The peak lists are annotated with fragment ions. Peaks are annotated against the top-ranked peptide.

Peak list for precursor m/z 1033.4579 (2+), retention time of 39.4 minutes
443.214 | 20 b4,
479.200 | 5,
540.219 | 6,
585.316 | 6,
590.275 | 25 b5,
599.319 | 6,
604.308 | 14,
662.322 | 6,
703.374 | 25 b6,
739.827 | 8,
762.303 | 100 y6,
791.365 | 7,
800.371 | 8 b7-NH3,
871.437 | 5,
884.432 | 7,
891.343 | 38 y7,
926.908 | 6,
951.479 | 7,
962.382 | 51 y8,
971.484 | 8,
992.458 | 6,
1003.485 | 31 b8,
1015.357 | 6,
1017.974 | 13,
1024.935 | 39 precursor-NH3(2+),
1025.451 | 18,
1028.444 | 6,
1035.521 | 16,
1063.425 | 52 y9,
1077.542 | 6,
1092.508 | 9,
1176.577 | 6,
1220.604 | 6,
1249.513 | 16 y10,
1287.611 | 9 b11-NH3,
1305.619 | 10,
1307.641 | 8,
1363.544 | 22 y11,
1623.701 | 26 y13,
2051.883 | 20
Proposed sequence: DVVEFLNWTAEPEMDDR
Assignment confidence: very strong
Other contenders: none
Mods: none
Molecular formula: C90H132N22O32S
Share of listed intensity explained: 67%
Bonds covered: 8 of 16
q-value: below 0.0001
Protein match: quinol--cytochrome-c reductase (PDIGIT_LOCUS14914, A0A9W4UUI3)
Location: 262-278
Precursor neutral mass: 2064.901 Da
Order not fixed by the main ion series: D1-E4, P12-R17

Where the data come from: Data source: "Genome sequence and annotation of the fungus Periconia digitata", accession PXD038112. The sample comes from Periconia digitata. Experimental condition: strain: Y3 (CNCM I-4278); material: mycelium. Protease: trypsin. Analysis was carried out on timsTOF Pro.